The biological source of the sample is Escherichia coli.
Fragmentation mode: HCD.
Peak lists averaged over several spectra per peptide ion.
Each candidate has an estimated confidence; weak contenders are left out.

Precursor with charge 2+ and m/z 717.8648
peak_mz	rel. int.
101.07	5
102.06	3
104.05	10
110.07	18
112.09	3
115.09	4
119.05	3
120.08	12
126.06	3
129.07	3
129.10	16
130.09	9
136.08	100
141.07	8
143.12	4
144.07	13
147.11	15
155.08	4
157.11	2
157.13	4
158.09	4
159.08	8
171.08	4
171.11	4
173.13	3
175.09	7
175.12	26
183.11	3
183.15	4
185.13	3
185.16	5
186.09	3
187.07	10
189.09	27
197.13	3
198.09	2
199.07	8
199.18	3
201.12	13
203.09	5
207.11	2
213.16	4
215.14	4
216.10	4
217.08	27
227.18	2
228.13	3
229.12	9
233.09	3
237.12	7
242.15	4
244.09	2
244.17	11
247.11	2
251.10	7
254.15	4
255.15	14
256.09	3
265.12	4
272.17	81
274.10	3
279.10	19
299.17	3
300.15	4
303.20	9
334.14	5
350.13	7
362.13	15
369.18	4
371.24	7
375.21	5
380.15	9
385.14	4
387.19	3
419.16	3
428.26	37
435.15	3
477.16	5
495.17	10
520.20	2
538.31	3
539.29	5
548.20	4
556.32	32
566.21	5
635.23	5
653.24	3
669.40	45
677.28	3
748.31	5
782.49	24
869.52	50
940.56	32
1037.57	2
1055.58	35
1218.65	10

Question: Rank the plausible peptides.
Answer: DTYDASLLQGVPR
Match confidence: confident, 99%

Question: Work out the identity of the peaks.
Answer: 175.12 y1, 272.17 y2, 371.24 y3, 428.26 y4, 556.32 y5, 669.40 y6, 782.49 y7, 869.52 y8, 940.56 y9, 1055.58 y10, 1218.65 y11, 217.08 b2, 380.15 b3, 495.17 b4, 566.21 b5, 653.24 b6, 157.11 y1-H2O, 158.09 y1-NH3, 255.15 y2-NH3, 539.29 y5-NH3, 1037.57 y10-H2O, 199.07 b2-H2O, 362.13 b3-H2O, 477.16 b4-H2O, 548.20 b5-H2O, 635.23 b6-H2O, 748.31 b7-H2O, 189.09 a2, 141.07 internal AS-H2O, 159.08 internal AS, 173.13 internal SL-CO, 183.11 internal SL-H2O, 186.09 internal QG, 187.07 internal DA, 197.13 internal VP, 199.18 internal LL-CO, 201.12 internal SL, 227.18 internal LL, 237.12 internal TY-CO, 242.15 internal LQ, 247.11 internal TY-H2O, 251.10 internal YD-CO, 254.15 internal GVP, 256.09 internal DAS-H2O, 265.12 internal TY, 274.10 internal DAS, 279.10 internal YD, 299.17 internal LQG, 350.13 internal YDA, 387.19 internal DASL, 101.07 Imm-Q, 112.09 Imm-R-NH3, 136.08 Imm-Y

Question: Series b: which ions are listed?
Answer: b2, b3, b4, b5 and b6.